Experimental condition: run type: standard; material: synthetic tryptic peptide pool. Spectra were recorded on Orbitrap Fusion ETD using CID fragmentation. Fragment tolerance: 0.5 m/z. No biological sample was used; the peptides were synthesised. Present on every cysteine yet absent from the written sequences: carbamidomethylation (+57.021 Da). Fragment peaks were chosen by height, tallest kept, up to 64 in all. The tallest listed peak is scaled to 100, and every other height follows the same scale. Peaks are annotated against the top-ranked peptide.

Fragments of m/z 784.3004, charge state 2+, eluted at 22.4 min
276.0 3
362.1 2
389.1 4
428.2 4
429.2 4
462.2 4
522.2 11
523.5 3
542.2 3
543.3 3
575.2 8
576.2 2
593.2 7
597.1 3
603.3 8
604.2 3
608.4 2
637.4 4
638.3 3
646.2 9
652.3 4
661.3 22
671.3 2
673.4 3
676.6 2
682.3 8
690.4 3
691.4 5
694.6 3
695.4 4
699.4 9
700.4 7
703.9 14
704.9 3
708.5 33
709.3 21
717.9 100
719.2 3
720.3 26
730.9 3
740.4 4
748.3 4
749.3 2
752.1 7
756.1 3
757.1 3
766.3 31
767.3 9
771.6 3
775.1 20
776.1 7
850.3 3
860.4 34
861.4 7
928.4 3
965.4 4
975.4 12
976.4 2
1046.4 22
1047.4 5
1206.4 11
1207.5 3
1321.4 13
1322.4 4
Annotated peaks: 362.1 = y3+ +DID, 522.2 = y4+ +C, 593.2 = y5+ +A, 708.5 = y6+ +D, 850.3 = y8+ +AA, 965.4 = y9+ +D, 603.3 = b5+, 860.4 = b8+ +DAA, 975.4 = b9+ +D, 1046.4 = b10+ +A, 1206.4 = b11+ +C, 1321.4 = b12+ +D, 661.3 = b12++, 717.9 = b13++ +I, 575.2 = y5-H2O+ or a5+, 775.1 = p-H2O++, 604.2 = b5+ 13C, 861.4 = b8+ 13C, 976.4 = b9+ 13C, 1047.4 = b10+ 13C, 1207.5 = b11+ 13C, 1322.4 = b12+ 13C
Putative peptide: HSYSQDAADACDID, probability 0.99
Molecular formula: C62H90N18O28S
Monoisotopic mass: 1566.5893 Da
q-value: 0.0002
Order taken from the database: H1-Q5